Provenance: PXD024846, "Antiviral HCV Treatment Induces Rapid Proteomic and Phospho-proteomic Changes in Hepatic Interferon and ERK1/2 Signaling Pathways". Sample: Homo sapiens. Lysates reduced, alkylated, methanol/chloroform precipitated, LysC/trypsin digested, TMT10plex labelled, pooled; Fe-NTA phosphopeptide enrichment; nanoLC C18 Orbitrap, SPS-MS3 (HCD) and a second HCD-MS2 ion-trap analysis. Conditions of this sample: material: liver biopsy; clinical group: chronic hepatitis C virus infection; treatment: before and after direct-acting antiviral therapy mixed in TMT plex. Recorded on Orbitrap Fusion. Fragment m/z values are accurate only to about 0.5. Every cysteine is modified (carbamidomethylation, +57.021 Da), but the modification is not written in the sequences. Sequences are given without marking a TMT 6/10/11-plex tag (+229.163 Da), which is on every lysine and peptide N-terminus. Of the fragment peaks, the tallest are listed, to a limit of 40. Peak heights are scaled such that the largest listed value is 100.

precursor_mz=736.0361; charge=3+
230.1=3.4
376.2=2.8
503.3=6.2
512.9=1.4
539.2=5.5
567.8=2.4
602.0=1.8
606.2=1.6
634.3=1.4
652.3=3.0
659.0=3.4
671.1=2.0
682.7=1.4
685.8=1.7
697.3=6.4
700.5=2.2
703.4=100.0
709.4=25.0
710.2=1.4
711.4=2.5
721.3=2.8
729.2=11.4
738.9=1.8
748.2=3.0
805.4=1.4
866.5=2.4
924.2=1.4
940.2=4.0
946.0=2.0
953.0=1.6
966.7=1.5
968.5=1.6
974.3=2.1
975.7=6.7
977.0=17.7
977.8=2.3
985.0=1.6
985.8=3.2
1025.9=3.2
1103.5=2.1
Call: FQENPEEGRAS[+79.9663]IYK (almost certain)
PTMs: phosphorylation on S11
Molecular formula: C89[13C]8H151N22[15N]2O32P
Monoisotopic mass: 2205.0873 Da
Precursor error: -0.4 ppm
Intensity explained: 56%
Protein match: Flavin-containing monooxygenase 5 (FMO5, P49326)
Residues: 44-57
Measured neutral mass: 2205.086 Da
Interpreted peaks:
* 376.2 = y1
* 539.2 = y2
* 652.3 = y3
* 748.2 = b4
* 974.3 = b6
* 721.3 = y4-98
* 503.3 = y7-98^2+
* 866.5 = y13-98^2+
* 729.2 = b11-98^2+
* 703.4 = parent-98^3+